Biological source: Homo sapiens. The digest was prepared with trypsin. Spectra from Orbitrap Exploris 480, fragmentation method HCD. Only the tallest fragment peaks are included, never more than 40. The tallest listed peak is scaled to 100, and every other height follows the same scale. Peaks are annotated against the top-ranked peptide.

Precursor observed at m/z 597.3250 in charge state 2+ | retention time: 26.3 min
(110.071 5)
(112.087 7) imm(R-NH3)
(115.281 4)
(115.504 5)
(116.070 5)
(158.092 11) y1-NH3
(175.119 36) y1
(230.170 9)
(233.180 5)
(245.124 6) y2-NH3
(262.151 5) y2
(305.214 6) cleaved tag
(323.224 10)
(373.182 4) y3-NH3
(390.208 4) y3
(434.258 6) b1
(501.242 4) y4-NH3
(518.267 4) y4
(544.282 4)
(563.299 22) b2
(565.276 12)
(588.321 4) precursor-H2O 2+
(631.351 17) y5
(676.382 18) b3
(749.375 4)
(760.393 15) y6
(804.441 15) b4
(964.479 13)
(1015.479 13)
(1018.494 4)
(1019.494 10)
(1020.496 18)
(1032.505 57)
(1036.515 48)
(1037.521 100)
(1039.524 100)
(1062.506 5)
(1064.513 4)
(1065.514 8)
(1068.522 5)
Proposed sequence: [TMTpro]-EELQQSR (99%)
Modifications: a TMTpro tag on the N-terminus | Elemental formula: C43[13C]7H85N13[15N]2O18 | Precursor error: -1.5 ppm | Explained intensity: 29% | Cleavages seen: 6 of 6 | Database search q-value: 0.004 | Species: Homo sapiens | Observed mass: 1192.635 Da | Order not fixed by the main ion series: none